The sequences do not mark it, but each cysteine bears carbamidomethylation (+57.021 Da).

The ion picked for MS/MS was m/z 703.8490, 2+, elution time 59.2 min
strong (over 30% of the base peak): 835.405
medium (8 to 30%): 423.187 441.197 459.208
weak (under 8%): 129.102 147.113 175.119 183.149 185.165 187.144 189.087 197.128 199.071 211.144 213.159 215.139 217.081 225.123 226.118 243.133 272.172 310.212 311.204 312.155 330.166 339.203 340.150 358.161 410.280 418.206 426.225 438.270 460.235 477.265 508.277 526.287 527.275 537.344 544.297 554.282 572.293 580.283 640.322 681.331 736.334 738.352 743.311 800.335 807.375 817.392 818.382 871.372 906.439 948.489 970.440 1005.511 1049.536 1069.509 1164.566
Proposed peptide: ELDTIPGTGYQGR
Confidence in the match: firm
Close rivals: none in contention
Molecular formula: C60H95N17O22 | Precursor mass error: -0.2 ppm | Explained intensity: 69% | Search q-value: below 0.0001 | Neutral mass: 1405.683 Da | Stretches of unproven order: E1-L2, G9-G12
Peak assignments: 175.119 (y(1) +R), 580.283 (y(5)), 681.331 (y(6) +T), 738.352 (y(7) +G), 835.405 (y(8) +P), 418.206 (y(8)(2+)), 948.489 (y(9) +I), 1049.536 (y(10) +T), 1164.566 (y(11) +D), 243.133 (b(2) +EL), 358.161 (b(3) +D), 459.208 (b(4) +T), 572.293 (b(5) +I), 817.392 (y(8)-H2O), 818.382 (y(8)-NH3), 225.123 (b(2)-H2O), 340.150 (b(3)-H2O), 441.197 (b(4)-H2O), 554.282 (b(5)-H2O), 215.139 (a(2)), 330.166 (a(3)), 544.297 (a(5)), 183.149 (int(IP-CO)), 189.087 (int(DT-CO)), 199.071 (int(DT-H2O)), 211.144 (int(IP)), 217.081 (int(DT))
Looks chimeric with: GAPIVVAGGYGM(+15.99)GSR (2+, m/z 704.36): 226.118 (b(3)), 339.203 (b(4)), 438.270 (b(5)), 743.311 (y(7)), 800.335 (y(8)), 871.372 (y(9)), 970.440 (y(10)), 1069.509 (y(11))

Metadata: The peptides result from digestion with trypsin. Peptides were fragmented with HCD and the spectra were recorded on Orbitrap Exploris 480.